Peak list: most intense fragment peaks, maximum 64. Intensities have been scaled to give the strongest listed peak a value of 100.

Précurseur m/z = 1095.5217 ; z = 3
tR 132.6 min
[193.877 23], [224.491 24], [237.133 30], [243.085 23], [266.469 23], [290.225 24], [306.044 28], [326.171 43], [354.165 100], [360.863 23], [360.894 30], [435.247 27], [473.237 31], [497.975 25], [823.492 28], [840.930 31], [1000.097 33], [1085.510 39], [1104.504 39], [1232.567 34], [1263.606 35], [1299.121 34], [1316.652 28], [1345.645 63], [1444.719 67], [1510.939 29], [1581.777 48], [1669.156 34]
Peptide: [Gln->pyro-Glu]-QEIFSTAADNQTSVEVHVLQGERPMASDNK
Conf.: low
Other contenders: n/a
Precursor neutral mass: 3283.543 Da
Fragment assignments: 1104.504 y10, 1232.567 y11, 1345.645 y12, 1444.719 y13, 1581.777 y14, 840.930 y15^2, 354.165 b3, 326.171 a3, 237.133 VH internal

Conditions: The sample originates from Chlorobaculum tepidum TLS. Lysis in S-TRAP buffer, TCEP/IAA, S-TRAP digestion, C18 desalting; nanoLC (C18, 45 min gradient for globules, 180 min for cells) on Orbitrap Fusion Lumos, DDA, HCD. Sample conditions: material: whole cell lysate; time: 40 hours post incubation. For digestion, trypsin was used. Fragmentation = HCD.